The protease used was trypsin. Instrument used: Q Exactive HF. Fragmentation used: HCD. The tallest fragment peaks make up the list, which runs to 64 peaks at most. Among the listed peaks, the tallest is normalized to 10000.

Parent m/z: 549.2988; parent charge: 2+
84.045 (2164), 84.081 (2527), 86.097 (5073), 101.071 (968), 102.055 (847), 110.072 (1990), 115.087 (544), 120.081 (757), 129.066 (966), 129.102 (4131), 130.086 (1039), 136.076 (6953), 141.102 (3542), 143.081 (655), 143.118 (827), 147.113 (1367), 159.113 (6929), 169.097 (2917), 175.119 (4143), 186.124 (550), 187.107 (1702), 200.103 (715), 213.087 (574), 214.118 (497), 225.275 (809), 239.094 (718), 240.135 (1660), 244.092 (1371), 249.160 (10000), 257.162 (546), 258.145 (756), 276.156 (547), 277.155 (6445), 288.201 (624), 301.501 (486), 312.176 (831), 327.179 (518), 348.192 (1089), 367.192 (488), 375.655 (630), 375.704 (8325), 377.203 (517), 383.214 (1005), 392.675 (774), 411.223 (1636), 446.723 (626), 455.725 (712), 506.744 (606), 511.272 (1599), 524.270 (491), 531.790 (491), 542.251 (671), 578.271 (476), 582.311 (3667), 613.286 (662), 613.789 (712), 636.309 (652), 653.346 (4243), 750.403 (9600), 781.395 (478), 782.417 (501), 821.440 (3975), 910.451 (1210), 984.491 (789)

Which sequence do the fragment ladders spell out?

The precursor m/z of 549.2988 at charge 2+ translates to a neutral mass of 1096.583 Da.

y fragments, read from the C-terminus, starting with one water and one proton (19.018):
y1 175.119: +156.101 = R
y2 312.176: +137.057 = H
y3 383.214: +71.038 = A
y4 511.272: +128.058 = Q
y5 582.311: +71.039 = A
y6 653.346: +71.035 = A
y7 750.403: +97.057 = P
y8 821.440: +71.037 = A
y9 984.491: +163.051 = Y
Subtract the last y ion from the whole peptide (MH+): 113.10 = L/I

From a start of one proton (1.007), the b ions read from the N-terminal end:
b2 277.155: +276.148 = possibly L/I + Y (order not shown)
b3 348.192: +71.037 = A

With a calculated mass of 1096.578 Da, LYAPAAQAHR is the matched peptide. The ladders do not distinguish L from I.

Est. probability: 99%
Explained peaks: 175.119 y1 +R | 312.176 y2 +H | 383.214 y3 +A | 511.272 y4 +Q | 582.311 y5 +A | 653.346 y6 +A | 327.179 y6^2 | 750.403 y7 +P | 375.704 y7^2 | 821.440 y8 +A | 411.223 y8^2 | 984.491 y9 +Y | 277.155 b2 +LY | 348.192 b3 +A | 367.192 y7-NH3^2 | 249.160 a2 | 115.087 internal AA-CO | 141.102 internal AP-CO | 143.081 internal AA | 169.097 internal AP | 200.103 internal AQ | 240.135 internal APA | 84.045 immonium Q-NH3 | 86.097 immonium L/I | 101.071 immonium Q | 110.072 immonium H | 136.076 immonium Y